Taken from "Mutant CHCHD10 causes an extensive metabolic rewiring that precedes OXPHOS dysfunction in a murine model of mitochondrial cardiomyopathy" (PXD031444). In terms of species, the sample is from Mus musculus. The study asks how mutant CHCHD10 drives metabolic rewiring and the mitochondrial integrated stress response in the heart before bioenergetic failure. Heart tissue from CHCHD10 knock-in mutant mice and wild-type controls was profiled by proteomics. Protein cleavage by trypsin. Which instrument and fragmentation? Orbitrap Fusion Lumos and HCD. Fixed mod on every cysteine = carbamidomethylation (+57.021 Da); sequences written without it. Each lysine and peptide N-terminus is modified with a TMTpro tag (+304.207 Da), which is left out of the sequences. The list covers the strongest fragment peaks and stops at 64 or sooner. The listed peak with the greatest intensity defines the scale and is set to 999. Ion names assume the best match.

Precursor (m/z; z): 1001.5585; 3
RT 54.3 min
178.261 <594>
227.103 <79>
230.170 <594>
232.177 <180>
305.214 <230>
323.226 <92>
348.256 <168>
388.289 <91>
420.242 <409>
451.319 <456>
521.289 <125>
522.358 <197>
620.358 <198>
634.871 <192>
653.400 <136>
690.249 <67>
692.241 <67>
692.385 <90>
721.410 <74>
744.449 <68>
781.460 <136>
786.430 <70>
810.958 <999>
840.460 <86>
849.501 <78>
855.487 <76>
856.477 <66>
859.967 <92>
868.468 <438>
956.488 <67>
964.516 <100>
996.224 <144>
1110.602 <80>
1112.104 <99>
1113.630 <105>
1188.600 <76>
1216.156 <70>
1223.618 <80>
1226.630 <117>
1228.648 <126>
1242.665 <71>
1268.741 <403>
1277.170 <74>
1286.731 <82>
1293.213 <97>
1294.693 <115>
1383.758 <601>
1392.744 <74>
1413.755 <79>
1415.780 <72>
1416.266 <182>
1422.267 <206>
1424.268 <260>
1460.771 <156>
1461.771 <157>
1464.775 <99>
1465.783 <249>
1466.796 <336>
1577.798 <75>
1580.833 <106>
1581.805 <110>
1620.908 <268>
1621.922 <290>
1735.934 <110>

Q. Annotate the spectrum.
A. 305.214 (whole tag); 420.242 (b_1); 451.319 (y_1); 521.289 (b_2); 522.358 (y_2); 620.358 (b_3); 634.871 (b_6^2+); 653.400 (y_3); 721.410 (b_4); 781.460 (y_4); 810.958 (y_12^2+); 1110.602 (y_7); 1268.741 (b_6); 1294.693 (y_9); 1620.908 (y_12); 1621.922 (y_12 isotope)

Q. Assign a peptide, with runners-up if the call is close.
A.
- DTVTKDNGIRPSSLEQMAK [very likely]

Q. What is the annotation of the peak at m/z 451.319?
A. For m/z 451.319, the assignment is y_1: the last residue (K), charge 1+.